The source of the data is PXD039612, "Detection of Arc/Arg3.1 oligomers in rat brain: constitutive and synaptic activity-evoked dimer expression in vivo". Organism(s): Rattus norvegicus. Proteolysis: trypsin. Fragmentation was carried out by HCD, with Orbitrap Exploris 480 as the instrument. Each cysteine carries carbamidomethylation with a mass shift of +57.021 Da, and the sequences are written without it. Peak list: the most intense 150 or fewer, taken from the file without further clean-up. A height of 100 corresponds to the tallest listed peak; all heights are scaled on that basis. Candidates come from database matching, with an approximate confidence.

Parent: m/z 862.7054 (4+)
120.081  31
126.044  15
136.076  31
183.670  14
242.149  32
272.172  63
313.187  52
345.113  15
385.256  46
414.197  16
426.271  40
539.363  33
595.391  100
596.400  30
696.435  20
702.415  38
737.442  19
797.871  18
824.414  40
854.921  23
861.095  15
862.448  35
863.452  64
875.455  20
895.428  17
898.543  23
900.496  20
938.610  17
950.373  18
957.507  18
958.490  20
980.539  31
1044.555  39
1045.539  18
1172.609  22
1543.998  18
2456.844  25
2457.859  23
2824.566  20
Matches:
1. LQALIYPVLQALDFNTPSYQQSM[+15.9949]NTPILPR 90%
Modifications: oxidation on M23 | Chemical formula: C157H247N39O46S | Monoisotopic mass: 3446.7908 Da | Intensity explained: 58% | Taxon: Rattus norvegicus | Observed mass: 3446.792 Da | Residues the ladder does not order: L1-Q2, P7-V8, L9-T16, P17-Q20, M23-N24, P26-I27, P29-R30
Peak labels: 120.081 (imm F); 136.076 (imm Y); 242.149 (b2); 272.172 (y2); 313.187 (b3); 385.256 (y3); 426.271 (b4); 539.363 (b5); 595.391 (y5); 596.400 (y5 13C); 696.435 (y6); 702.415 (b6); 824.414 (y14²⁺); 898.543 (b8); 957.507 (y8); 1044.555 (y9); 1172.609 (y10)